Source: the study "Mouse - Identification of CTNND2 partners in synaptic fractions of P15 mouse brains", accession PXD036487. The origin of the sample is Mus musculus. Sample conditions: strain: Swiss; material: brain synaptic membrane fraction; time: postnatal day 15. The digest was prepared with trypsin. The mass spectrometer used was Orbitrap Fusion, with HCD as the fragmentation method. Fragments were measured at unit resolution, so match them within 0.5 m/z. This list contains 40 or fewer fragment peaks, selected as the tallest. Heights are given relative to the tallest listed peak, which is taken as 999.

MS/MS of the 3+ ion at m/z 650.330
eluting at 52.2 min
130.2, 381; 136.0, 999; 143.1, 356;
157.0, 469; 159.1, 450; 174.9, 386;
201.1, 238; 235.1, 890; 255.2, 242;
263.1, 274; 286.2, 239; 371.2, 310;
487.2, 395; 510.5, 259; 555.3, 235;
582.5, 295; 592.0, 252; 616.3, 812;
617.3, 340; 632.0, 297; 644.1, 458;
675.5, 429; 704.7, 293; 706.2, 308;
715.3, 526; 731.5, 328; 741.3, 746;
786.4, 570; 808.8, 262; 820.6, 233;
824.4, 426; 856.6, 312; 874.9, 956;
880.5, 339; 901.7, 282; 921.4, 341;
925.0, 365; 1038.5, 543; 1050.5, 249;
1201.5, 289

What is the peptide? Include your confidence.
{"YVWEKDGATLAVETNPR": "99%"}

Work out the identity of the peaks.
mz,ion
136.0,immonium Y
157.0,y1-H2O
159.1,immonium W
174.9,y1
235.1,a2
255.2,y2-NH3
263.1,b2
487.2,y4
582.5,b10²⁺
616.3,y5
617.3,y5+i
706.2,b5
715.3,y6
786.4,y7
1050.5,b9

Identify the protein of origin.
Protein sidekick-2 (Sdk2, Q6V4S5), residues 533 to 549.